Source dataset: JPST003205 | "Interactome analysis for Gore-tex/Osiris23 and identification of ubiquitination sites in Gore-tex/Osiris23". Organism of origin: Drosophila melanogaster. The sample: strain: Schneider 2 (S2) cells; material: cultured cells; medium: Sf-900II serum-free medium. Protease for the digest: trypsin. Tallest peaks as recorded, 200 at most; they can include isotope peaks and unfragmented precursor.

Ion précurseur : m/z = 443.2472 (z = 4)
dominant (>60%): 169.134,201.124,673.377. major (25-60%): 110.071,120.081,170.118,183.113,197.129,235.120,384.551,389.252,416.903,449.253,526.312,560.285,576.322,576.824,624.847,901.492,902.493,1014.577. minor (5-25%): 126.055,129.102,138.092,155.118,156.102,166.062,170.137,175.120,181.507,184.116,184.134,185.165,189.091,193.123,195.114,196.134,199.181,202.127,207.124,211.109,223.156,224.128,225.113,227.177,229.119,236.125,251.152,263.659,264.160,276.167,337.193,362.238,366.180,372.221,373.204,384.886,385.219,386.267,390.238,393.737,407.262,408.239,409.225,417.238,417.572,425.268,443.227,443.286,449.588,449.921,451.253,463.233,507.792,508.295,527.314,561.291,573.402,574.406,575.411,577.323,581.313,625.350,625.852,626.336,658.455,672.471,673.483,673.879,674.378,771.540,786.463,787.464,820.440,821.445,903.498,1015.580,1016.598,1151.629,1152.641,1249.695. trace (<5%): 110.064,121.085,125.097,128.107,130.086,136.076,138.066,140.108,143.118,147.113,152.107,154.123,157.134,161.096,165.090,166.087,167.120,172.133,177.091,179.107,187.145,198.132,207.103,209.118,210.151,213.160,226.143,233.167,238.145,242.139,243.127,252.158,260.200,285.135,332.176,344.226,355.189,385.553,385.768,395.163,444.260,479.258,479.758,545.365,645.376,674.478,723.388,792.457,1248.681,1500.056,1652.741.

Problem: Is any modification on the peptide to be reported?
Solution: No, none to report.

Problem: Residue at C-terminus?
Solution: Arginine, symbol R.

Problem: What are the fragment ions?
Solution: [(110.071, "imm. H"), (120.081, "imm. F"), (121.085, "imm. F 13C"), (167.120, "internal PP-CO"), (169.134, "internal VP-CO"), (170.137, "internal VP-CO 13C"), (175.120, "y1"), (195.114, "internal PP"), (197.129, "internal VP"), (198.132, "internal VP 13C"), (201.124, "a2"), (202.127, "a2 13C"), (207.124, "internal PH-CO"), (211.109, "b2-H2O"), (223.156, "internal HI-CO"), (229.119, "b2"), (235.120, "internal PH"), (236.125, "internal PH 13C"), (251.152, "internal HI"), (263.659, "y4++"), (264.160, "y4++ 13C"), (276.167, "y2"), (285.135, "internal FH"), (337.193, "y5++"), (366.180, "internal HID"), (372.221, "y3-NH3"), (384.551, "y9+++"), (384.886, "y9+++ 13C"), (385.219, "y9+++ 13C2"), (385.553, "y9+++ 13C3"), (389.252, "y3"), (393.737, "y6++"), (416.903, "y10+++"), (417.238, "y10+++ 13C"), (417.572, "y10+++ 13C2"), (449.253, "y11+++"), (449.588, "y11+++ 13C"), (449.921, "y11+++ 13C2"), (451.253, "y7++"), (463.233, "internal PHID"), (507.792, "y8++"), (508.295, "y8++ 13C"), (526.312, "y4"), (527.314, "y4 13C"), (560.285, "internal PPHID"), (561.291, "internal PPHID 13C"), (576.322, "y9++"), (576.824, "y9++ 13C"), (577.323, "y9++ 13C2"), (624.847, "y10++"), (625.350, "y10++ 13C"), (625.852, "y10++ 13C2"), (673.377, "y5"), (674.378, "y5 13C"), (723.388, "internal PHIDIF"), (786.463, "y6"), (787.464, "y6 13C"), (901.492, "y7"), (902.493, "y7 13C"), (903.498, "y7 13C2"), (1014.577, "y8"), (1015.580, "y8 13C"), (1151.629, "y9"), (1152.641, "y9 13C"), (1248.681, "y10")]

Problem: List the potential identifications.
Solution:
1. EVPVPPHIDIFHLTR (99%)

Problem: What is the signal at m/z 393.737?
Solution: The ion y6++ gives the peak at m/z 393.737; it corresponds to the last 6 residues (IFHLTR), charge 2+.

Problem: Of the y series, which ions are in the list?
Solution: y1, y2, y3, y4, y5, y6, y7, y8, y9, y10 and y11.